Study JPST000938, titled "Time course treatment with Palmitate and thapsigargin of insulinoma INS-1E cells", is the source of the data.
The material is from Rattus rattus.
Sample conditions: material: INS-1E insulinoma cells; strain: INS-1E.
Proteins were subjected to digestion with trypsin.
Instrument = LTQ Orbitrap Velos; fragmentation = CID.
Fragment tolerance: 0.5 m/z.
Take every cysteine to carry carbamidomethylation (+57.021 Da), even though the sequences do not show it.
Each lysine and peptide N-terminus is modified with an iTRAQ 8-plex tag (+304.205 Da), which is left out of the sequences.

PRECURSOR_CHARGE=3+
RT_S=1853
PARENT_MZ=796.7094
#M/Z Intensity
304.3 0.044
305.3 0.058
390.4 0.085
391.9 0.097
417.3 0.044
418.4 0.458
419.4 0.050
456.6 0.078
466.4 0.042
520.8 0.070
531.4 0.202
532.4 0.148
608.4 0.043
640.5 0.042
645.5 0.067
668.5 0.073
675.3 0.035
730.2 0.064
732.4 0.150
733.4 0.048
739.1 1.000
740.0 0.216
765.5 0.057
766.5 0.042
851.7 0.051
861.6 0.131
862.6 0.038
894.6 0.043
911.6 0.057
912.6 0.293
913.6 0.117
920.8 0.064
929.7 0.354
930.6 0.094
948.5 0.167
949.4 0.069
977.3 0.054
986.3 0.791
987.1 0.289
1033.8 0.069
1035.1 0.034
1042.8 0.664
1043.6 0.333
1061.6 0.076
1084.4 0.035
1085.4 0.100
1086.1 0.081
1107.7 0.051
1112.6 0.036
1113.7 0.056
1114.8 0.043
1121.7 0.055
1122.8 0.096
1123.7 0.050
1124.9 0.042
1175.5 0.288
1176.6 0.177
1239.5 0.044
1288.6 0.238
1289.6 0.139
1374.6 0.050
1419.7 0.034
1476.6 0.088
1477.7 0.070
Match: IIHEDGYSEEECRQYR
Estimated probability: 99%
Modifications: only the fixed ones; Calculated monoisotopic mass: 2387.1119 Da; Mass error: -2.3 ppm; Cleavages seen: 10 of 15; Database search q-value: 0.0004; Residues whose order the peaks leave open: E4-D5, Y7-E9, C12-R13, Q14-Y15
Matched peaks:
- 739.1: y11++
- 986.3: y15++
- 418.4: b1
- 929.7: y14++
- 912.6: b5
- 531.4: b2
- 913.6: b5 iso1
- 391.9: y5++
- 1476.6: y11
- 390.4: a1 or b4-H2O++
- 668.5: b3
- 520.8: y7++
- 911.6: y6
- 1107.7: b15++
- 419.4: b1 iso1
- 1239.5: y9-NH3
- 640.5: a3
- 466.4: y3
- 1419.7: y10